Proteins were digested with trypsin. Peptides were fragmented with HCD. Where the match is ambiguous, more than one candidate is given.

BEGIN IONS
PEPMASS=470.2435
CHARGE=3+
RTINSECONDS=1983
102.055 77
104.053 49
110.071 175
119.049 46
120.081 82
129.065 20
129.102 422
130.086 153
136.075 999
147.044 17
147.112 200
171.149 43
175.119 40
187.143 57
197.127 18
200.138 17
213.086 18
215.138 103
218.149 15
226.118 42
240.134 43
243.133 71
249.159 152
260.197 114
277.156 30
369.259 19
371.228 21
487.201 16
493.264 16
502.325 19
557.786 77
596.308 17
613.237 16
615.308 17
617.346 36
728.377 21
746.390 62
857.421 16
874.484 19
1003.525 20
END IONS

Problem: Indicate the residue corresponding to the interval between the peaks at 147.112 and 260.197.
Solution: The two peaks differ by 113.085; this matches leucine or isoleucine (L/I), residue mass 113.084.

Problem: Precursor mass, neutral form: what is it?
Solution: 1407.709 Da [(m/z − 1.00728) × 3].

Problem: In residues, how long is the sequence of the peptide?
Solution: The peptide has 11 residues.

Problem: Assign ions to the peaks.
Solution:
- y1 +K, 147.11
- y2 +L, 260.20
- y4 +LE, 502.33
- y5 +D, 617.35
- y6 +E, 746.39
- y7 +K, 874.48
- y8 +E, 1003.53
- b2 +YL, 277.16
- y1-H2O, 129.10
- y1-NH3, 130.09
- y3-H2O, 371.23
- y6-H2O, 728.38
- y8-H2O++, 493.26
- y9-H2O++, 557.79
- a2, 249.16
- LE-CO internal, 215.14
- LE internal, 243.13
- EDLE internal, 487.20
- immonium E, 102.06
- immonium Y, 136.08

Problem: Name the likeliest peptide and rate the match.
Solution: YLEEKEDLELK (prob. 99%)

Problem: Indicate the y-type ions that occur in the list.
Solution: y1, y2, y4, y5, y6, y7 and y8.

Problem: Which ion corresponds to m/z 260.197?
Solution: The peak at m/z 260.197 is the ion y2, which here means the last 2 residues (LK), charge 1+.